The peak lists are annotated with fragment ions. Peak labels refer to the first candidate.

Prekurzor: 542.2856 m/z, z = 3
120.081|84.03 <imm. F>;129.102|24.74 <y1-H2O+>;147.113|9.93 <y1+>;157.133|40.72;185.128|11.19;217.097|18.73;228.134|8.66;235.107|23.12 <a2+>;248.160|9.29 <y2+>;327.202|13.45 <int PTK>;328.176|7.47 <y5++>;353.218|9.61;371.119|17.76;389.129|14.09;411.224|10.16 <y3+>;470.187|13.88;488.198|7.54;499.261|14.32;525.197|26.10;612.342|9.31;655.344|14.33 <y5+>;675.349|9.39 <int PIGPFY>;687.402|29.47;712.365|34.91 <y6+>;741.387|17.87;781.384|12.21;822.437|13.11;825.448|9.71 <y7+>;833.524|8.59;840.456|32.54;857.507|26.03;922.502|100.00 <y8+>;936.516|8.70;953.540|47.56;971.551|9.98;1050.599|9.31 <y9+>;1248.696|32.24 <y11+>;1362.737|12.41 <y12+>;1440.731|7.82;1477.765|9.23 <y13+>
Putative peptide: FDNPTKPIGPFYTK
Confidence in the match: 0.99
Mods: none | Calculated mass: 1623.8297 Da | Explained intensity: 50%

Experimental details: The sample was taken from Staphylococcus aureus. Sample conditions: extract: insoluble protein fraction, trypsin digest. The sample was digested using trypsin. Measurements were performed with Q Exactive as the instrument.